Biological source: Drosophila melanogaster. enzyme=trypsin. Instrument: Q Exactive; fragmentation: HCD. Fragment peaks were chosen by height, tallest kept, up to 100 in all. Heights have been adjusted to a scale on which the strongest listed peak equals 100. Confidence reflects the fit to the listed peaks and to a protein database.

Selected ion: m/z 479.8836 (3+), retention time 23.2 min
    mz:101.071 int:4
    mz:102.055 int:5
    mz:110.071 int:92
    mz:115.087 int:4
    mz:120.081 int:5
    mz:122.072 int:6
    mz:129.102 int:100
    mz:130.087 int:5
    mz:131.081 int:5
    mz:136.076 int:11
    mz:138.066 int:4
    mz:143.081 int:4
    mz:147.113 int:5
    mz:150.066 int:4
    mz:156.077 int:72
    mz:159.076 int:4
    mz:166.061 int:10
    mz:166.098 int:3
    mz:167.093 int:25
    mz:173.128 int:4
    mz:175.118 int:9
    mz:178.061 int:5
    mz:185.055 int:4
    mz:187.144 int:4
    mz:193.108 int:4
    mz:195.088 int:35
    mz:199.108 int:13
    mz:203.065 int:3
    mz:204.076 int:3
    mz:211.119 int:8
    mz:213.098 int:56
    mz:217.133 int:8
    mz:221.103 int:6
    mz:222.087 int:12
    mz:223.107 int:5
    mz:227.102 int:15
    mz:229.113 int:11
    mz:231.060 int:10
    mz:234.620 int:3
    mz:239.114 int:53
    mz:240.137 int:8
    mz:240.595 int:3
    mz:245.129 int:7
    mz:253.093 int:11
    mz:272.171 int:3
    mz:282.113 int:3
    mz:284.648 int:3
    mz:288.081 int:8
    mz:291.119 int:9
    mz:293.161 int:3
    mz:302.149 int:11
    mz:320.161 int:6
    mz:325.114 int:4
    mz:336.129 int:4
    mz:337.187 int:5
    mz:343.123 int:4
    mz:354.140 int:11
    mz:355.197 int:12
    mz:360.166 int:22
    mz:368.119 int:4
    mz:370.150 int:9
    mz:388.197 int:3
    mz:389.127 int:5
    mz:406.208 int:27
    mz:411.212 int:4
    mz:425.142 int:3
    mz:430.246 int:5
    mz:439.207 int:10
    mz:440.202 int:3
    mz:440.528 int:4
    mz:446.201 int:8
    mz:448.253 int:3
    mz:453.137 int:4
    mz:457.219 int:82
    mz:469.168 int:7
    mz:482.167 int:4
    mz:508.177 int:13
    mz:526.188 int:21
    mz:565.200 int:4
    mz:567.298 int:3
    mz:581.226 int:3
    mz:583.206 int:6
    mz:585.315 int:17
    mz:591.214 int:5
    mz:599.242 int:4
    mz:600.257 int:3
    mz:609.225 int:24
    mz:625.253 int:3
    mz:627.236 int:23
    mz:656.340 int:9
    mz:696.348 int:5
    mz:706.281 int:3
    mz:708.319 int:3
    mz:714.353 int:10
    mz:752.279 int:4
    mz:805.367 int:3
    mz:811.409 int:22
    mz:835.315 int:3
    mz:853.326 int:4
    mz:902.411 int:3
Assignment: THDDGTPEKPFGH, probability 99%
Modifications: none
Molecular formula: C62H88N18O22
Calculated mass: 1436.6321 Da
Explained intensity: 70%
Bond coverage: 12 of 12
From protein: 60S ribosomal protein L27 (RpL27, Q9VBN5)
Peptide ends: one end was not made by the enzyme
Peaks accounted for: H immonium 110.07; y4 457.22; y1 156.08; y2 213.10; b2 239.11; y2-H2O 195.09; y7(2+) 406.21; b6-H2O 609.23; b6 627.24; y3 360.17; y7 811.41; b5 526.19; y5 585.32; PE internal 227.10; b5-H2O 508.18; TP internal 199.11; PEK internal 355.20; y4(2+) 229.11; b3 354.14; PFG internal 302.15; HD internal 253.09; DD internal 231.06; y4-H2O 439.21; y6 714.35; PEKPFG internal 656.34; PF-CO internal 217.13; y12(3+) 446.20; DDG internal 288.08; a2 211.12; b4 469.17; PF internal 245.13; b2-H2O 221.10; KPFG internal 430.25; y6-H2O 696.35; PEK-H2O internal 337.19; E immonium 102.06; F immonium 120.08; GT-CO internal 131.08; DDGT internal 389.13; a6 599.24; b3-H2O 336.13; y1-H2O 138.07; HDD internal 368.12; GT internal 159.08; b8 853.33; HDDG internal 425.14; y5(2+) 293.16; DD-CO internal 203.07; b8-H2O 835.32; y5-NH3(2+) 284.65; b7-H2O 706.28